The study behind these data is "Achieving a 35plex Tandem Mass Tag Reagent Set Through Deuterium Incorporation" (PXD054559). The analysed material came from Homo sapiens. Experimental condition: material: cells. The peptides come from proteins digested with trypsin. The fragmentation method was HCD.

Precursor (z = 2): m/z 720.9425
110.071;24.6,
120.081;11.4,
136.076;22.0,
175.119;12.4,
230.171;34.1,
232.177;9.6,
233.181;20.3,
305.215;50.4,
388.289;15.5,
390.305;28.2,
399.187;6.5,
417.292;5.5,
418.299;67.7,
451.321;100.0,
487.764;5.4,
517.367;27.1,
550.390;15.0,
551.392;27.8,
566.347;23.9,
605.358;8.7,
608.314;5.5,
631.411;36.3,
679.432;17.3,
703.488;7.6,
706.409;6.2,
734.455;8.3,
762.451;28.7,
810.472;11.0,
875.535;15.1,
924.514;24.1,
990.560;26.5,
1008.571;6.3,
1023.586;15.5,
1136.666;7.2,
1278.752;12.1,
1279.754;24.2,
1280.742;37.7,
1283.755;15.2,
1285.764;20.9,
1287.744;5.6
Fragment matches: y1 (451.321), b1 (418.299), intact tag (305.215), b3 (631.411), b4 (762.451), a1 (390.305), b2 (517.367), b6 (990.560), y5 (924.514), y2 (566.347), y3 (679.432), y6 (1023.586), b5 (875.535), y4 (810.472), a4 (734.455)
Ranking: {"[+304.2071]-IVNMLDK[+304.2071]": 0.80, "[+304.2071]-LVNMLDK[+304.2071]": 0.20}
Measured neutral mass: 1439.870 Da